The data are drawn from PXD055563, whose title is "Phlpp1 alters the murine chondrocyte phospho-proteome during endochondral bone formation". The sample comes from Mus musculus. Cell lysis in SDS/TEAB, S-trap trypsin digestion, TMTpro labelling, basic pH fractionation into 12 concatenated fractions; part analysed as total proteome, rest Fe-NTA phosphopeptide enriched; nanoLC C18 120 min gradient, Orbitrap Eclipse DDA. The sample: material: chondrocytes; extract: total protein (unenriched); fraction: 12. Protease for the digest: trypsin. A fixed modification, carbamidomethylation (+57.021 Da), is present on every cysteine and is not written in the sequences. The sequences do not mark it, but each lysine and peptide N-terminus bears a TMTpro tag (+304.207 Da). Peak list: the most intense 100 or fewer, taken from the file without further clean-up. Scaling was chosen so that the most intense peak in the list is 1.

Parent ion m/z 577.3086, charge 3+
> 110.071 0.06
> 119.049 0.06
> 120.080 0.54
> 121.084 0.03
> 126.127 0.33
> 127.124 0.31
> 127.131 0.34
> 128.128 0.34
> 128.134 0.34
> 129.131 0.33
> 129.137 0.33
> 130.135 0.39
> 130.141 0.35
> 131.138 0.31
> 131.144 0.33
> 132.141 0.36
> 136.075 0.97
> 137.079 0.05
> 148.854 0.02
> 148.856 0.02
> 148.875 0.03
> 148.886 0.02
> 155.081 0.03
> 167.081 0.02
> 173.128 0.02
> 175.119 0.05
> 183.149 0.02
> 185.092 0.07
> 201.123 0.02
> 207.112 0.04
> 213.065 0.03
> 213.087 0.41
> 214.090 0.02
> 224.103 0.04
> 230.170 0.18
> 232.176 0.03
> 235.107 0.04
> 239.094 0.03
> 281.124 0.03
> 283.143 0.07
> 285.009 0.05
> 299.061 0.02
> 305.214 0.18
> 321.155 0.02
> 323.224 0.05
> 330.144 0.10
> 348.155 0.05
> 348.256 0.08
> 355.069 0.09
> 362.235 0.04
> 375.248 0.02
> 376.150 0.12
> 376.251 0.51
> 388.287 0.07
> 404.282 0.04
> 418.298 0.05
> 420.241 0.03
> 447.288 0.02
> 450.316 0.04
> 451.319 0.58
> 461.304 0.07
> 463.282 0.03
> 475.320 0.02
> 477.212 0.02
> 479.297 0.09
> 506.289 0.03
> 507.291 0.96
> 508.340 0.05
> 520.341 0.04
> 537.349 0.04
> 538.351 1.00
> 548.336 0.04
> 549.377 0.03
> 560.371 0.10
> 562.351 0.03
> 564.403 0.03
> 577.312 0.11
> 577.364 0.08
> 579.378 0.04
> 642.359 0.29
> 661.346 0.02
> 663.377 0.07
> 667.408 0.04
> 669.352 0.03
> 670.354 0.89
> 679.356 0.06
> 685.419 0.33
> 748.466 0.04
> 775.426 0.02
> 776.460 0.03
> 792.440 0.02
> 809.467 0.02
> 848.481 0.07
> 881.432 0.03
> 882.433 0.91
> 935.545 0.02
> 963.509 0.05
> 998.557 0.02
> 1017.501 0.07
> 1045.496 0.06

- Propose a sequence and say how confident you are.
  AMYPDYFSK (0.99)

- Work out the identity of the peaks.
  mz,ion
120.080,Imm-F
121.084,Imm-F M+1
126.127,reporter
127.124,reporter
127.131,reporter
128.128,reporter
128.134,reporter
129.131,reporter
129.137,reporter
130.135,reporter
130.141,reporter
131.138,reporter
131.144,reporter
132.141,reporter
136.075,Imm-Y
137.079,Imm-Y M+1
185.092,PD-CO internal
207.112,FS-CO internal
213.087,PD internal
214.090,PD internal M+1
235.107,FS internal
305.214,whole tag
348.256,a1
376.150,YPD internal
376.251,b1
451.319,y1
479.297,a2
507.291,b2
520.341,y2-H2O
538.351,y2
642.359,a3
667.408,y3-H2O
670.354,b3
685.419,y3
848.481,y4
882.433,b5
963.509,y5
1017.501,a6
1045.496,b6

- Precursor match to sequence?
  The theoretical value, m/z 577.3087, yields a relative error of -0.1 ppm.